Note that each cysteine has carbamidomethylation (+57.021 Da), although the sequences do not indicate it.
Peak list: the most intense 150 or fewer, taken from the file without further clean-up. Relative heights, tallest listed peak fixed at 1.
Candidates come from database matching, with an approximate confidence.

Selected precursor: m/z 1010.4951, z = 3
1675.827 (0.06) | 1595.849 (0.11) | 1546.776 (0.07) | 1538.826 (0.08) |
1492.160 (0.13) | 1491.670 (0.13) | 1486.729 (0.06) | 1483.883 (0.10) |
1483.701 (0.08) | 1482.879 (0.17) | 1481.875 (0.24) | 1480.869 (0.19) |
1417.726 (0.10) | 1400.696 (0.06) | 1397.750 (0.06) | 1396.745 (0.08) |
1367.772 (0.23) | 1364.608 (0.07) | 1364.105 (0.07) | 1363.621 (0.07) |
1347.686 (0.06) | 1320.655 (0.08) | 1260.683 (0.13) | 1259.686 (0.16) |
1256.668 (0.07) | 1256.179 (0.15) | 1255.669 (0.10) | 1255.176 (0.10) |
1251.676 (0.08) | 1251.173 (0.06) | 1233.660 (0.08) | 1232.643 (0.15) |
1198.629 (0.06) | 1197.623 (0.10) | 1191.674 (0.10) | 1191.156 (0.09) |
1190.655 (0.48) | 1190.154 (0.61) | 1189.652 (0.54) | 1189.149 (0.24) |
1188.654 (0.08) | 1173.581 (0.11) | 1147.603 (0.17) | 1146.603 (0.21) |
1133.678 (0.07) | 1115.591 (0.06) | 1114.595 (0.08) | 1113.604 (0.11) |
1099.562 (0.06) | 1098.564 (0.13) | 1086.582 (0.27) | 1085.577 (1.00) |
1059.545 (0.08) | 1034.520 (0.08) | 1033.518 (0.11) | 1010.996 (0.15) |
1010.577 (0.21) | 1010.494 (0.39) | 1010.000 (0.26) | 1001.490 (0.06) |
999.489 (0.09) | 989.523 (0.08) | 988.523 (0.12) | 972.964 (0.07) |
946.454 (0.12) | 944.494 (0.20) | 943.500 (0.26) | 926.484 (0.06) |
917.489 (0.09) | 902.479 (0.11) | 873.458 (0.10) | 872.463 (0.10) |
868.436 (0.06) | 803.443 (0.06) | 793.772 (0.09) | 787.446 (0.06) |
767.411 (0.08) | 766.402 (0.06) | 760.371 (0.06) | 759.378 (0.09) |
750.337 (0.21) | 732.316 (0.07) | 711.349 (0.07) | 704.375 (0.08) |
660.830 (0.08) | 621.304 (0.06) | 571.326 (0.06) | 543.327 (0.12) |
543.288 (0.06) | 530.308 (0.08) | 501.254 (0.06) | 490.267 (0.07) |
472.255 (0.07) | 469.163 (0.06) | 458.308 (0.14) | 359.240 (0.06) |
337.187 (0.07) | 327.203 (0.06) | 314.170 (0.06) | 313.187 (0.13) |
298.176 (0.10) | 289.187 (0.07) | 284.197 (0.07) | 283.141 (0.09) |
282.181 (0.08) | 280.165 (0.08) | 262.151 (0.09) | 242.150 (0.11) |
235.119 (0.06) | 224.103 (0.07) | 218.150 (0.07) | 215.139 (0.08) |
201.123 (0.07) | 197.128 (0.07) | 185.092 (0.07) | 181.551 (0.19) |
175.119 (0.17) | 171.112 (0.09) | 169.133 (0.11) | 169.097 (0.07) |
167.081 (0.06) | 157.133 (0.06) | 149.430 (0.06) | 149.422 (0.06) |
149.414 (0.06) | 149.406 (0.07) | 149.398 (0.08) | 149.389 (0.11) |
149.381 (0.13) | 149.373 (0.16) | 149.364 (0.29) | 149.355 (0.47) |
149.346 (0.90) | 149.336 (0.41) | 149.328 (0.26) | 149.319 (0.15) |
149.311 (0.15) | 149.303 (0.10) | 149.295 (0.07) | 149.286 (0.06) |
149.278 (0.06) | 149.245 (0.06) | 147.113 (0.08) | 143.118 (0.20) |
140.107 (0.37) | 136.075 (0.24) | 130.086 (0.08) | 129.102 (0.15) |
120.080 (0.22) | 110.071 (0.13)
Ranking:
  GHNCPK(prop)PVLNFYEANFPANVMDVIAR (prob. 90%)
Precursor mass error: -1.7 ppm
Explained intensity: 24%
Protein match: Probable ATP-dependent RNA helicase DDX5 (DDX5, P17844)
Position in protein: 86-111
Taxon: Homo sapiens
Stretches of unproven order: H2-C4, P5-K6, P7-V8, A14-N15, M21-D22, I24-A25
Marked peaks: immonium H 110.07, immonium F 120.08, immonium Y 136.08, y1 175.12, PAN internal 283.14, VIA internal 284.20, VLN internal 327.20, y3 359.24, y4 458.31, b4 469.16, y10++ 543.29, PVLNF internal 571.33, b11++ 660.83, y6 704.38, b6-H2O 732.32, b6 750.34, y7 803.44, y8 917.49, b8 946.45, b16++ 972.96, y9 988.52, y9 13C 989.52, p+++ 1010.49, y18-H2O++ 1033.52, b9 1059.55, y10 1085.58, y10 13C 1086.58, b10 1173.58, y11 1232.64, b11 1320.66, y13-NH3 1400.70, y13 1417.73, b12 1483.70, y25++ 1486.73, y14 1546.78

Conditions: Organisms in this study: Escherichia coli and Homo sapiens. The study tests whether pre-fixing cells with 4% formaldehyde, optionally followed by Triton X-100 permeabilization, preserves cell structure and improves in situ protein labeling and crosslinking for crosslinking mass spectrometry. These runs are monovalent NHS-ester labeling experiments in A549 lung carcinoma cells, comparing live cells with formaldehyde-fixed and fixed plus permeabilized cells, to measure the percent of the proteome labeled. The sample: strain: A549; material: cells; treatment: 4% formaldehyde fixation; dose: 1 mM labeling reagent; time: 30 min labeling; medium: Ham's F-12K with 10% FBS. The proteins were cleaved with trypsin. Fragmentation by HCD; spectra measured on Orbitrap Eclipse.